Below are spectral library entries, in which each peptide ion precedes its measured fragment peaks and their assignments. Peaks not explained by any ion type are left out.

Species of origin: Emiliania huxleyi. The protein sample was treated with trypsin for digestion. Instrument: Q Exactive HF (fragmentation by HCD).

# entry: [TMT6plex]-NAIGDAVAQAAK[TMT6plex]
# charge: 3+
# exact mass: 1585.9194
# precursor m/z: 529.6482
101.071(2) <immonium Q>
224.160(2) <y2++>
230.170(100) <cleaved tag>
244.093(2) <internal GDA>
271.140(3) <internal AQA>
344.213(5) <b1>
376.276(42) <y1>
387.255(3) <a2>
415.250(18) <b2>
430.287(3) <y2-NH3>
447.313(38) <y2>
501.324(2) <y3-NH3>
518.350(22) <y3>
585.356(3) <b4>
629.382(6) <y4-NH3>
646.408(4) <y4>
700.383(26) <b5>
717.448(2) <y5>
771.419(20) <b6>
870.489(5) <b7>
941.524(1) <b8>
Reliability: high